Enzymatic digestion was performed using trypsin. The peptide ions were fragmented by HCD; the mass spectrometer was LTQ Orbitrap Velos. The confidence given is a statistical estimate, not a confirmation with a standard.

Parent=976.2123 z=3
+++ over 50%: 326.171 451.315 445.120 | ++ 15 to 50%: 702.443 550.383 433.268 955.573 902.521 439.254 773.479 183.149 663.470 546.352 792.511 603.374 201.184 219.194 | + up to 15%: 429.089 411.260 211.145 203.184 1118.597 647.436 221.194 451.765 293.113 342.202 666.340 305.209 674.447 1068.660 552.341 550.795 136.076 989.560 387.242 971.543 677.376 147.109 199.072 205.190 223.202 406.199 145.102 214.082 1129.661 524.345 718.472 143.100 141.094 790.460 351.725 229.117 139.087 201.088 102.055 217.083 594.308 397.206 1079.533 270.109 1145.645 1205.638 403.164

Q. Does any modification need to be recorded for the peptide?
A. Yes, this peptide has an iTRAQ 8-plex tag on the N-terminus and an iTRAQ 8-plex tag on K22.

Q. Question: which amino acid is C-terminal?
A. Lysine, symbol K.

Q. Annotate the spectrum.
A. {"y1": 451.315, "y2": 550.383, "y3": 663.470, "y4": 792.511, "y5": 955.573, "y6": 1068.660, "b1": 433.268, "b2": 546.352, "b3": 603.374, "b4": 702.443, "b5": 773.479, "b6": 902.521, "b7": 989.560, "b8": 1118.597, "b9": 1205.638, "b7-H2O": 971.543, "a4": 674.447, "PI-CO internal": 183.149, "ES-H2O internal": 199.072, "AE internal": 201.088, "PI internal": 211.145, "ES internal": 217.083, "ID internal": 229.117, "YE internal": 293.113, "PID internal": 326.171, "IDL internal": 342.202, "APID internal": 397.206, "LYE internal": 406.199, "PIDL internal": 439.254, "PIDLL internal": 552.341, "immonium E": 102.055, "immonium Y": 136.076, "intact tag": 305.209}

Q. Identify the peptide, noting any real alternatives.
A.
#1 (+304.21)-QLGVAESESSGAPIDLLYELVK(+304.21): confident

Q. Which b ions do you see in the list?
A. b1, b2, b3, b4, b5, b6, b7, b8 and b9.